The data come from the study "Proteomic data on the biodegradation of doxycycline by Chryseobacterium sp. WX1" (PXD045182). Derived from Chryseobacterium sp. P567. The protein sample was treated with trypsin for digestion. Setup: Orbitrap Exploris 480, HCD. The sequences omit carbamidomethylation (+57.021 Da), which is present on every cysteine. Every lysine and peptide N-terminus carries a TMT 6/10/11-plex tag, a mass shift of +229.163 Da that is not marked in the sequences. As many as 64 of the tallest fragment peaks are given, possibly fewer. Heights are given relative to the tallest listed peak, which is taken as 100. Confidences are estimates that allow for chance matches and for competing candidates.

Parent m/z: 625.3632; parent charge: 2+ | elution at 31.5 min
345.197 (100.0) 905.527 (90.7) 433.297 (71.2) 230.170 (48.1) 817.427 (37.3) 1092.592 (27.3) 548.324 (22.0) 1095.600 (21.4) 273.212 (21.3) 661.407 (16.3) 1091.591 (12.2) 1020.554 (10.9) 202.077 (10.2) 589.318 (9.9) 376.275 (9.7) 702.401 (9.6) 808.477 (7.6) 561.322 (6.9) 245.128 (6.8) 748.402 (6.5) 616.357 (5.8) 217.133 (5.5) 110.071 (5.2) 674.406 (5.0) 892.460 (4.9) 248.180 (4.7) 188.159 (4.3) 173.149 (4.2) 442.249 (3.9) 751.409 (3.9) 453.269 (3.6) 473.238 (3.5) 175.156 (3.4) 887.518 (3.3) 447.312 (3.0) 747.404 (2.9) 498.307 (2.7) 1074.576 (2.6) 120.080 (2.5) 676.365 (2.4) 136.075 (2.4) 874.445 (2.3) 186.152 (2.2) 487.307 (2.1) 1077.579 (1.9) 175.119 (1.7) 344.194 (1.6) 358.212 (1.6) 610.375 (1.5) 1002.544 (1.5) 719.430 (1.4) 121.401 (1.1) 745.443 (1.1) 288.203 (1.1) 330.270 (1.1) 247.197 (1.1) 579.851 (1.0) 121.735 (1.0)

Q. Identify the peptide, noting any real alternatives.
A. DPFLN(deam)GK
Estimated confidence: 99%

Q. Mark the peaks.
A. 120.080 -> imm F; 217.133 -> PF-CO internal; 230.170 -> tag ion; 245.128 -> PF internal; 345.197 -> b1; 358.212 -> PFL internal; 376.275 -> y1; 433.297 -> y2; 442.249 -> b2; 453.269 -> y6^2+; 473.238 -> PFLN(deam) internal; 548.324 -> y3; 561.322 -> a3; 589.318 -> b3; 616.357 -> precursor-H2O^2+; 661.407 -> y4; 674.406 -> a4; 702.401 -> b4; 808.477 -> y5; 817.427 -> b5; 874.445 -> b6; 905.527 -> y6

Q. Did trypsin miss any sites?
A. Missed cleavages: none.

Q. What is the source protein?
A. DUF1343 domain-containing protein (EG352_09485, A0AAD0Z0P4, Chryseobacterium indologenes), residues 304 to 310; the same sequence is also encoded elsewhere (other genes: 5).

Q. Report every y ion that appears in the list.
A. y1, y2, y3, y4, y5 and y6.